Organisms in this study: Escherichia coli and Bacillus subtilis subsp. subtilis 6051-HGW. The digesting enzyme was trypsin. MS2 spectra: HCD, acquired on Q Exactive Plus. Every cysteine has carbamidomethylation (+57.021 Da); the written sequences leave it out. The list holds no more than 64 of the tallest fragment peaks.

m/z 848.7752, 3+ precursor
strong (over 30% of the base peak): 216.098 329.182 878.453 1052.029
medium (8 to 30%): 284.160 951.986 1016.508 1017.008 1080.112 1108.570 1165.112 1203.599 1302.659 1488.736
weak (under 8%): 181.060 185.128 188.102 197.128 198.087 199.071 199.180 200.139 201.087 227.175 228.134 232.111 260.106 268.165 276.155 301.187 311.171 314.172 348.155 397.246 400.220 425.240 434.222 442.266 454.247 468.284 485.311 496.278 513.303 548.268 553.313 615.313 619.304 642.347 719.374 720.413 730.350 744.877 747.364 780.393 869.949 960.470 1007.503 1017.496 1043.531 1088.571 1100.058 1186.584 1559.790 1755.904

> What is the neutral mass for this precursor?
From (m/z − 1.00728) × 3 we get 2543.304 Da.

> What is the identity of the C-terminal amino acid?
K = lysine.

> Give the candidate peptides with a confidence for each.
{"TNILAEFPVAWVDKNVQANGTEK": 0.99}

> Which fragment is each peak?
* 185.128 = int. LA
* 188.102 = a2+
* 197.128 = int. PV
* 198.087 = b2-H2O+
* 199.071 = b2-NH3+
* 199.180 = int. IL-CO
* 200.139 = int. NI-CO
* 201.087 = int. AE
* 216.098 = b2+
* 227.175 = int. IL
* 228.134 = int. NI
* 268.165 = int. PVA
* 276.155 = y2+
* 301.187 = a3+
* 311.171 = b3-H2O+
* 314.172 = int. LAE
* 329.182 = b3+
* 348.155 = int. AEF
* 425.240 = b4-NH3+
* 434.222 = y4+
* 442.266 = b4+
* 454.247 = int. PVAW
* 485.311 = a5+
* 496.278 = b5-NH3+
* 513.303 = b5+
* 548.268 = y5+
* 553.313 = int. PVAWV
* 619.304 = y6+
* 642.347 = b6+
* 744.877 = y13++
* 747.364 = y7+
* 780.393 = y14++
* 869.949 = y16-NH3++
* 878.453 = y16++
* 951.986 = y17++
* 960.470 = y9+
* 1007.503 = y18-H2O++
* 1016.508 = y18++
* 1017.008 = y18++ isotope
* 1052.029 = y19++
* 1088.571 = y10+
* 1100.058 = y20-NH3++
* 1108.570 = y20++
* 1165.112 = y21++
* 1203.599 = y11+
* 1302.659 = y12+
* 1488.736 = y13+
* 1559.790 = y14+
* 1755.904 = y16+

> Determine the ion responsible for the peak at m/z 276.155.
m/z 276.155 corresponds to y2+, i.e. the last 2 residues (EK), charge 1+.

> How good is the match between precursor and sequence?
Error in ppm: +0.7 (calculated m/z 848.7746).

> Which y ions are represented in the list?
y2, y4, y5, y6, y7, y9, y10, y11, y12, y13, y14, y16, y17, y18, y19, y20 and y21.

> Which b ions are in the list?
b2, b3, b4, b5 and b6.